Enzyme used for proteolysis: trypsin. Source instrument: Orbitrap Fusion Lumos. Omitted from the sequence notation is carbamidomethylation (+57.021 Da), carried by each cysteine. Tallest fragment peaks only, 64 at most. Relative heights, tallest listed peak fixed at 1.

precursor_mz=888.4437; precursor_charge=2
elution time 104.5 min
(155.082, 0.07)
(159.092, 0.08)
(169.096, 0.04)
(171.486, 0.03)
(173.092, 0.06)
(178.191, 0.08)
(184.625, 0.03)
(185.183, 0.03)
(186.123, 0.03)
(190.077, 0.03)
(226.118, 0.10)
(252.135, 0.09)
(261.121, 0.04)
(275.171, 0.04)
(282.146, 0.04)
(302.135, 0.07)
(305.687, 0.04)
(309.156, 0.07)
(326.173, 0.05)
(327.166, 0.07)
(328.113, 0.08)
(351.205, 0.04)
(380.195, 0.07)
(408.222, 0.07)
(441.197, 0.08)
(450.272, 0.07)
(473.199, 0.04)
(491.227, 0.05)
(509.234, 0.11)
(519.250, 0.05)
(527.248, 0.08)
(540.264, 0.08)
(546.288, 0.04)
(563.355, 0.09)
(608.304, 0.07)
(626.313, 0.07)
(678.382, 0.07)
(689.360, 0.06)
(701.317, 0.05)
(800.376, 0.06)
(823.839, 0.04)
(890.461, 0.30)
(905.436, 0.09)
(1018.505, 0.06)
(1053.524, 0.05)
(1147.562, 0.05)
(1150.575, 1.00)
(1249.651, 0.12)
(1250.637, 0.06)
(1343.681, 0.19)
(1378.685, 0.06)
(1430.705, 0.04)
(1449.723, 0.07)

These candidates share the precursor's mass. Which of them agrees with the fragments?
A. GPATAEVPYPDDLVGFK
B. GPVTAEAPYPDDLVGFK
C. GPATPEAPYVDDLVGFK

Answer: A
The b and y ion matches total 15 for A, 9 for B and 8 for C.

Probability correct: 0.99
Fragment matches: [(1150.58, "y10"), (890.46, "y8"), (1249.65, "y11"), (509.23, "b6-H2O"), (226.12, "b3"), (563.36, "y5"), (441.20, "internal-PDDL"), (328.11, "internal-PDD"), (540.26, "internal-PDDLV"), (527.25, "b6"), (327.17, "b4"), (450.27, "y4"), (380.20, "b5-H2O"), (678.38, "y6"), (309.16, "b4-H2O"), (302.14, "internal-TAE"), (626.31, "b7"), (608.30, "b7-H2O"), (1449.72, "y13"), (155.08, "b2"), (173.09, "internal-AT"), (1378.69, "y12"), (1053.52, "y9"), (701.32, "internal-PYPDDL"), (326.17, "internal-EVP"), (473.20, "internal-PYPD"), (169.10, "internal-PA"), (351.21, "y3"), (261.12, "internal-PY")]